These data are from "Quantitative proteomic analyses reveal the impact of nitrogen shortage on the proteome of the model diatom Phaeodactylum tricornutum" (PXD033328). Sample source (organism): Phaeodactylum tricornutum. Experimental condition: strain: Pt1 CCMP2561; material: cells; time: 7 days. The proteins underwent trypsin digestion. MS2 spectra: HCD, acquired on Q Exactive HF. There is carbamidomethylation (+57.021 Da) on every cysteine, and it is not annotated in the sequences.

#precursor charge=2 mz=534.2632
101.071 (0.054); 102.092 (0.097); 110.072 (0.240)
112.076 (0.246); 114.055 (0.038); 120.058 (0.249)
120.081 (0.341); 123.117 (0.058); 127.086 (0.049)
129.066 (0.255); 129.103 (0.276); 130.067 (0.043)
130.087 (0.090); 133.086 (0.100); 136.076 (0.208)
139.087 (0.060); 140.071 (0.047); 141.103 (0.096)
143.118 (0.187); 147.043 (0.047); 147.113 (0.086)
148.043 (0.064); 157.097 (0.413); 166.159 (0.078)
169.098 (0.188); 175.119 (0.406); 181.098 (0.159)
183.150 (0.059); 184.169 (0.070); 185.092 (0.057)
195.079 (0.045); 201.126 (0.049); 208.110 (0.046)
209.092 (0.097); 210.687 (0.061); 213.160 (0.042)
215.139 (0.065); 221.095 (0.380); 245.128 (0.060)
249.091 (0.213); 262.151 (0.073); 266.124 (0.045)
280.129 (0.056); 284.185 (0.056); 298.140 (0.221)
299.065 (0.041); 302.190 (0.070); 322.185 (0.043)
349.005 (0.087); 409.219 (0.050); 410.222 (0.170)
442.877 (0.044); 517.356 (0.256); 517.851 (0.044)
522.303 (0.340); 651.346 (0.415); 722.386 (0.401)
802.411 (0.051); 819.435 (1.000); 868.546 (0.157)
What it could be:
  M[Oxidation]TPAEIFSR 99%
Formula: C46H74N12O15S; Precursor mass error: +0.1 ppm; Share of listed intensity explained: 50%; Observed mass: 1066.512 Da
Labelled peaks: 120.081 -> F immonium, 141.103 -> int PA-CO, 169.098 -> int PA, 175.119 -> y1, 185.092 -> b2-CH4SO, 221.095 -> a2, 245.128 -> y2-NH3, 249.091 -> b2, 262.151 -> y2, 280.129 -> int PAE-H2O, 298.140 -> int PAE, 409.219 -> y3, 410.222 -> y7²⁺, 522.303 -> y4, 651.346 -> y5, 722.386 -> y6, 802.411 -> y7-NH3, 819.435 -> y7